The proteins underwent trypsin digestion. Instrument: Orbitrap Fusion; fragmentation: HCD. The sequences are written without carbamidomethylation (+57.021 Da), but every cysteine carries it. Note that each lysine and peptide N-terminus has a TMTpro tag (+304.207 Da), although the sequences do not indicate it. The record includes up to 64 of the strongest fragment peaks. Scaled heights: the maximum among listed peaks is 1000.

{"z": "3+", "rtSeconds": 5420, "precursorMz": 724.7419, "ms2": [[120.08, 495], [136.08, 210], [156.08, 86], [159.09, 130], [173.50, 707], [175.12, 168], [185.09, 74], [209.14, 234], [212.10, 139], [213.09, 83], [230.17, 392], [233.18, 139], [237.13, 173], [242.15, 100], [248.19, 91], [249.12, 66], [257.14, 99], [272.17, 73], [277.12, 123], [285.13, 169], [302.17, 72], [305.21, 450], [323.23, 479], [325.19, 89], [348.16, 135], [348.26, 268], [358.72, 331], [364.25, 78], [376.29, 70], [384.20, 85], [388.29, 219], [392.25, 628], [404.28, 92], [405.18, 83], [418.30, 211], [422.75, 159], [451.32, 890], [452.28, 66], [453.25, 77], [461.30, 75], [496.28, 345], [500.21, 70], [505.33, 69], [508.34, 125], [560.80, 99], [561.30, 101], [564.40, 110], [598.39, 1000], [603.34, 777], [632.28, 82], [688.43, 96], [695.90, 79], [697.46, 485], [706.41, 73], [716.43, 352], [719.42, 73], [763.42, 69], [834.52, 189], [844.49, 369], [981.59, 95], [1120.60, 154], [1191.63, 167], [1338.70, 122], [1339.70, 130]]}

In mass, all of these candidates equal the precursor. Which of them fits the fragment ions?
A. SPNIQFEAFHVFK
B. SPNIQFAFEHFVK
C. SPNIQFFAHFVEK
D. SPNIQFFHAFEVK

Best fit: A
Number of matched b and y ions: 12 for A, 8 for B, 5 for C and 5 for D.

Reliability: 99%
Fragment assignments: 451.32 (y1), 598.39 (y2), 697.46 (y3), 834.52 (y4), 981.59 (y5), 392.25 (b1), 603.34 (b3), 716.43 (b4), 844.49 (b5), 1120.60 (b7), 1191.63 (b8), 1338.70 (b9), 364.25 (a1), 461.30 (a2), 688.43 (a4), 209.14 (internal HV-CO), 212.10 (internal PN), 237.13 (internal HV), 242.15 (internal IQ), 249.12 (internal FE-CO), 257.14 (internal FH-CO), 277.12 (internal FE), 285.13 (internal FH), 325.19 (internal PNI), 348.16 (internal FEA), 384.20 (internal FHV), 405.18 (internal QFE), 453.25 (internal PNIQ), 120.08 (imm(F)), 305.21 (cleaved tag), 1339.70 (b9 iso1)